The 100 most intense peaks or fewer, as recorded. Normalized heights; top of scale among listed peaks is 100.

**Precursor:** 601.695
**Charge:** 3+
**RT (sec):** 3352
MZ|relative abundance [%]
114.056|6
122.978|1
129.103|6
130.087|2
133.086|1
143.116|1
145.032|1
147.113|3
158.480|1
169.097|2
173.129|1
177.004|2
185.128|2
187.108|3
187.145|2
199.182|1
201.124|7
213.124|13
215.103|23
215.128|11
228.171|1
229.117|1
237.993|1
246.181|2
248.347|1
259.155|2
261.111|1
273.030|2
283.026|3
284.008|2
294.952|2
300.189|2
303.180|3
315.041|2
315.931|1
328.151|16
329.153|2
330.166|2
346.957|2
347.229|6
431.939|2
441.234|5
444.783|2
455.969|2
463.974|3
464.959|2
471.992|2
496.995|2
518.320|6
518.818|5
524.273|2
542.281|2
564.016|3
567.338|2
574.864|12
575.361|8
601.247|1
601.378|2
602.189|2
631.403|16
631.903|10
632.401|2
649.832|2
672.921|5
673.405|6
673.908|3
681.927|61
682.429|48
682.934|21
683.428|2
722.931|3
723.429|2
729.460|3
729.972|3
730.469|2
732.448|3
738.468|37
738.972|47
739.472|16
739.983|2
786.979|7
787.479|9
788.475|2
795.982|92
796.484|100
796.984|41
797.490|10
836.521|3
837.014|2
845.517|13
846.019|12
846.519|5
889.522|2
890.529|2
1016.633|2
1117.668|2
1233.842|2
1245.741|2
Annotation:
m/z 147.113: y1 +K
m/z 246.181: y2 +V
m/z 347.229: y3 +T
m/z 444.783: y8++
m/z 518.320: y9++ +F
m/z 574.864: y10++ +L
m/z 631.403: y11++ +L
m/z 681.927: y12++ +T
m/z 738.468: y13++ +I
m/z 795.982: y14++ +D
m/z 845.517: y15++ +V
m/z 564.016: y15+++
m/z 114.056: b1 +[Acetyl]-A
m/z 213.124: b2 +V
m/z 328.151: b3 +D
m/z 441.234: b4 +I
m/z 542.281: b5 +T
m/z 129.103: y1-H2O
m/z 130.087: y1-NH3
m/z 228.171: y2-H2O
m/z 672.921: y12-H2O++
m/z 729.460: y13-H2O++
m/z 786.979: y14-H2O++
m/z 787.479: y14-NH3++
m/z 836.521: y15-H2O++
m/z 524.273: b5-H2O
m/z 185.128: a2
m/z 169.097: int. SV-H2O
m/z 173.129: int. TV-CO
m/z 187.108: int. SV
m/z 201.124: int. TV
m/z 215.103: int. VD
m/z 229.117: int. DI
m/z 330.166: int. DIT
m/z 329.153: b3 M+1
m/z 518.818: y9++ M+1
m/z 575.361: y10++ M+1
m/z 631.903: y11++ M+1
m/z 632.401: y11++ M+2
m/z 682.429: y12++ M+1
m/z 682.934: y12++ M+2
m/z 738.972: y13++ M+1
m/z 739.472: y13++ M+2
m/z 796.484: y14++ M+1
m/z 796.984: y14++ M+2
m/z 797.490: y14++ M+3
m/z 846.019: y15++ M+1
m/z 846.519: y15++ M+2
Match: [Acetyl]-AVDITLLFRASVKTVK
Assignment confidence: confident
Monoisotopic mass: 1802.0666 Da
Protein match: Syntaxin-18 (STX18, Q9P2W9)
Residues: 2-17

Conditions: Sample from Homo sapiens. The peptides result from digestion with trypsin. Fragmentation was carried out by HCD.